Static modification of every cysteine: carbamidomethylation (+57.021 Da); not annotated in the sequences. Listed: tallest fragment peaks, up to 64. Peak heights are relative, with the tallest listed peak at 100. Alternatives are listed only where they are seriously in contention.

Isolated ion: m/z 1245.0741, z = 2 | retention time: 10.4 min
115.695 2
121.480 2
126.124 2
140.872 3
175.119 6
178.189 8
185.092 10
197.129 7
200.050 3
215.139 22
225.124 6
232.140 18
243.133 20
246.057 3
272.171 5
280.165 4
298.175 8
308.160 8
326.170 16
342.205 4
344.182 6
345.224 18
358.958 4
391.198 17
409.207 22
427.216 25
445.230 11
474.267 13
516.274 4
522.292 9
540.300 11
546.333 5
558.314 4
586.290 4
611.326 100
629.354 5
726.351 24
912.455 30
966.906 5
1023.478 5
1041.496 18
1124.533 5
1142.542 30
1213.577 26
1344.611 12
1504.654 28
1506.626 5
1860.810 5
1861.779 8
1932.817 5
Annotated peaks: 175.119 y1 +R, 232.140 y2 +G, 345.224 y3 +L, 474.267 y4 +E, 611.326 y5 +H, 726.351 y6 +D, 912.455 y8 +SV, 1041.496 y9 +E, 1142.542 y10 +T, 1213.577 y11 +A, 1344.611 y12 +M, 1504.654 y13 +C, 1860.810 y16 +NNQ, 243.133 b2 +EI, 344.182 b3 +T, 445.230 b4 +T, 558.314 b5 +L, 629.354 b6 +A, 1023.478 y9-H2O, 1124.533 y10-H2O, 225.124 b2-H2O, 326.170 b3-H2O, 427.216 b4-H2O, 540.300 b5-H2O, 1861.779 b17-NH3, 215.139 a2
First choice: EITTLANNQCMATESVDHELGR, probability 0.99
Molecular formula: C100H165N31O39S2; Calculated monoisotopic mass: 2488.1322 Da; Backbone bonds with an ion: 17 of 21; Neutral mass: 2488.134 Da

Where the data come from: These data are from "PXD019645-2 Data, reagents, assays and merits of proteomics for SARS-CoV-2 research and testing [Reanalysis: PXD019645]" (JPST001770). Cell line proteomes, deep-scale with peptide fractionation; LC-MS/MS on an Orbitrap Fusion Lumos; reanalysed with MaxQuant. The digest was prepared with trypsin. Instrument for these spectra: Orbitrap Fusion Lumos.